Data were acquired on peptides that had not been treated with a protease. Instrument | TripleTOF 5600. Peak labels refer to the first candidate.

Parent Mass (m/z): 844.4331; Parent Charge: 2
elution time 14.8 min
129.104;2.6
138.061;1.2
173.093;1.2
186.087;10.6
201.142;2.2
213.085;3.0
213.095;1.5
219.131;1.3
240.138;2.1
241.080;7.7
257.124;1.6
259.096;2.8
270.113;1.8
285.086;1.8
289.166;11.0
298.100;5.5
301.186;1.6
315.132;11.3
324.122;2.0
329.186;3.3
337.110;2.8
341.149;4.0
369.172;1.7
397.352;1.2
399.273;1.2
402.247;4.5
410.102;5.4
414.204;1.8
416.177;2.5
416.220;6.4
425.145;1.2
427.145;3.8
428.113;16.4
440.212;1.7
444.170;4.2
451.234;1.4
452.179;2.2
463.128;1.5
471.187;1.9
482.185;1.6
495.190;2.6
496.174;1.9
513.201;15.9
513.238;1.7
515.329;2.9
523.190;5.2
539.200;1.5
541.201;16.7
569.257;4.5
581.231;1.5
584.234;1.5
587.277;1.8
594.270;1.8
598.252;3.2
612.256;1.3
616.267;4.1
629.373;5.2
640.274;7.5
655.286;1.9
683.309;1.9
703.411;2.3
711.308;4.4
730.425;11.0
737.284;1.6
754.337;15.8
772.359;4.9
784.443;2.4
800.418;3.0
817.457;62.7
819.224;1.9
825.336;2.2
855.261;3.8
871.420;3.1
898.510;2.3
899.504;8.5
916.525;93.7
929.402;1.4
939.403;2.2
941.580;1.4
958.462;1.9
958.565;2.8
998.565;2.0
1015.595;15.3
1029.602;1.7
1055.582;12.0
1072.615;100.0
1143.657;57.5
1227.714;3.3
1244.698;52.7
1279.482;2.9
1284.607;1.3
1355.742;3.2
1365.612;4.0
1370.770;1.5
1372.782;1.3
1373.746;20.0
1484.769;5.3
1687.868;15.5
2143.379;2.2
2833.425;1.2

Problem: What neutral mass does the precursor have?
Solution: 1686.852 Da, i.e. (m/z − 1.00728) × 2.

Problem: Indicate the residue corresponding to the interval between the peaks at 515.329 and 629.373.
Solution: The gap amounts to 114.044; the matching residue is asparagine (N) at residue mass 114.043.

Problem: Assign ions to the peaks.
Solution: 1072.615 = y10, 916.525 = y8, 817.457 = y7, 1143.657 = y11, 1244.698 = y12, 1373.746 = y13, 754.337 = b8-H2O, 1687.868 = p, 1015.595 = y9, 1055.582 = y10-NH3, 315.132 = b3, 730.425 = y6, 289.166 = y2, 186.087 = b2, 899.504 = y8-NH3, 298.100 = b3-NH3, 1484.769 = y14-H2O, 629.373 = y5, 772.359 = b8, 402.247 = y3, 444.170 = b4, 616.267 = b6, 427.145 = b4-NH3, 329.186 = internal TNL, 598.252 = b6-H2O, 1355.742 = y13-H2O, 871.420 = b9, 800.418 = y7-NH3, 515.329 = y4, 259.096 = internal EE, 416.177 = a4, 898.510 = y8-H2O, 998.565 = y9-NH3, 958.462 = b10, 173.093 = internal TA

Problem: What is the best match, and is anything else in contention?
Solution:
#1 GQEETAGVVSTNLIRN [99%]

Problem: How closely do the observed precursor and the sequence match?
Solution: Referenced to the computed m/z of 844.4341, the error is -1.2 ppm.

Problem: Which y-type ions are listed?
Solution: y2, y3, y4, y5, y6, y7, y8, y9, y10, y11, y12 and y13.

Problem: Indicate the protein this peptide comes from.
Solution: HLA class II histocompatibility antigen, DP beta 1 chain (HLA-DPB1, P04440), residues 162 to 177.